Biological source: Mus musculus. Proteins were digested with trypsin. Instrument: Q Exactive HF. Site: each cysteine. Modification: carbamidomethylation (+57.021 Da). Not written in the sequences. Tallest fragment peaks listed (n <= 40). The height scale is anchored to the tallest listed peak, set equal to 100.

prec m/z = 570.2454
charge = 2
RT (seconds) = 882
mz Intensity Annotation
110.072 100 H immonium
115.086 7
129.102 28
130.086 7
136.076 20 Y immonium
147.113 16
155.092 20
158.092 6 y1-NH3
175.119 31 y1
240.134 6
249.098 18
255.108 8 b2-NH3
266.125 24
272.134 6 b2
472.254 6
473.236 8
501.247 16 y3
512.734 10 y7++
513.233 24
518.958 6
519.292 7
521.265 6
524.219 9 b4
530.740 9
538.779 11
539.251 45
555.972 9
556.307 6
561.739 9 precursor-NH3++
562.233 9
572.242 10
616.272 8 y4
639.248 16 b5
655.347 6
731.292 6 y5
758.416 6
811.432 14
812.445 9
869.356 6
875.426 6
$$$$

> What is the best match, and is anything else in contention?
DRHDDYYR
How sure: 99%

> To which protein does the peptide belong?
Cleavage and polyadenylation specificity factor subunit 6 (Cpsf6, Q6NVF9), residues 515 to 522.

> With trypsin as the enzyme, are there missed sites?
The sequence shows 1: after R2.

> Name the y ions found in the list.
y1, y3, y4, y5 and y7.

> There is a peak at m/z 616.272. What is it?
m/z 616.272 is y4: the last 4 residues (DYYR), charge 1+.